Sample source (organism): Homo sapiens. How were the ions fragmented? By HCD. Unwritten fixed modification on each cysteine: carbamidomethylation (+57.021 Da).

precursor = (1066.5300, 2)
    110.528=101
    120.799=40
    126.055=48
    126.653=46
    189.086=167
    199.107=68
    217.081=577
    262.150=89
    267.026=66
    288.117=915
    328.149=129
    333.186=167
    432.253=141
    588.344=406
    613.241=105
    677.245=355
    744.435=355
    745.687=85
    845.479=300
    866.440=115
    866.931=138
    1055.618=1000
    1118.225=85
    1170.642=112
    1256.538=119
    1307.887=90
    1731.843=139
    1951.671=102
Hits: {"SEALPETSM[Oxidation]DPITGVGVVASR": "99%"}
Modifications: oxidation on M9
Molecular formula: C89H150N24O34S
Theoretical neutral mass: 2131.0467 Da
Error: -0.6 ppm
Intensity explained: 80%
Residues the ladder does not order: S1-E2, P5-M9, P11-I12, G14-V15, G16-V17, S20-R21
Peak identities:
- 189.09: a2
- 217.08: b2
- 262.15: y2
- 288.12: b3
- 328.15: internal PET
- 333.19: y3
- 432.25: y4
- 588.34: y6
- 677.25: internal PETSM[Oxidation]D
- 744.44: y8
- 845.48: y9
- 1055.62: y11
- 1170.64: y12
- 1731.84: y17